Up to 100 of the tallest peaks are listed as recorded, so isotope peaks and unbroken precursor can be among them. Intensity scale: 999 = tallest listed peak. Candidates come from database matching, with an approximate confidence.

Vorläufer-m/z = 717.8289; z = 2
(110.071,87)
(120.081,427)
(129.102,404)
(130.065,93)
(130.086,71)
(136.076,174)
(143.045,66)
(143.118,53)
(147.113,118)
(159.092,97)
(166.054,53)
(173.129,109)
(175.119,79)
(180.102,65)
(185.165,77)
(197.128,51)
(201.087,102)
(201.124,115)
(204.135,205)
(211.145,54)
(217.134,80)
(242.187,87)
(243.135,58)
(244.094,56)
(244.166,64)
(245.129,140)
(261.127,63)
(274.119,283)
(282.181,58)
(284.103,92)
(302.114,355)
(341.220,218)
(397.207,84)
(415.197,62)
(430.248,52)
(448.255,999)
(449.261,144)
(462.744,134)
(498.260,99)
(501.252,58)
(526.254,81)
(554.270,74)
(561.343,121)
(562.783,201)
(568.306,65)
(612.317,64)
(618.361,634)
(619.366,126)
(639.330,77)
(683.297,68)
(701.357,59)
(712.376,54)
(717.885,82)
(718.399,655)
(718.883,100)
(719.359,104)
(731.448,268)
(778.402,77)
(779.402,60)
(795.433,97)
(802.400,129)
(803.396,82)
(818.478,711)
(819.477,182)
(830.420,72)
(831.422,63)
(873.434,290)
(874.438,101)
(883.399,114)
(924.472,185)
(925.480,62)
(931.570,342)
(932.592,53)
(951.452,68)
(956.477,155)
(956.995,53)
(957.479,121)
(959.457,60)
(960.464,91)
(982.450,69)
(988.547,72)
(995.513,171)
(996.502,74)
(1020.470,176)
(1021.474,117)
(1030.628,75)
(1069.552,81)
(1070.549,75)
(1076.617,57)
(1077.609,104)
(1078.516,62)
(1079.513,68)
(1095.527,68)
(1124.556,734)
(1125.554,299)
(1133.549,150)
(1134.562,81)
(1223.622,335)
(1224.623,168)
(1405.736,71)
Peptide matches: {"DWLM(+15.99)AYLESYK": "fairly high"}
Modifications: oxidation on M4; Precursor mass error: -7.3 ppm; Intensity explained: 23%; Neutral mass: 1433.643 Da
Fragment matches: 147.113 is y1; 397.207 is y3; 526.254 is y4; 639.330 is y5; 802.400 is y6; 873.434 is y7; 1020.470 is y8; 1133.549 is y9; 302.114 is b2; 415.197 is b3; 129.102 is y1-H2O; 130.086 is y1-NH3; 956.477 is y8-CH4SO; 1069.552 is y9-CH4SO; 284.103 is b2-H2O; 274.119 is a2; 136.076 is Y immonium; 159.092 is W immonium; 803.396 is y6 isotope; 874.438 is y7 isotope; 957.479 is y8-CH4SO isotope; 1021.474 is y8 isotope; 1070.549 is y9-CH4SO isotope; 1134.562 is y9 isotope
Probably mixed in: KLPNDINEAEVISLGLPFGK (3+), giving 204.135 is y2; 242.187 is b2; 448.255 is y4; 561.343 is y5; 568.306 is b5; 618.361 is y6; 731.448 is y7; 795.433 is b7; 818.478 is y8; 924.472 is b8; 995.513 is b9; 1030.628 is y10; 1124.556 is b10; 1223.622 is b11

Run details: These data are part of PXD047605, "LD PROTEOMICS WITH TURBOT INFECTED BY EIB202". Species of origin: Scophthalmus maximus. Sample conditions: material: liver lipid droplets; time: 48 hours post-injection; treatment: PBS injection (control). The digesting enzyme was trypsin. For these measurements the instrument was Q Exactive HF and fragmentation was done by HCD.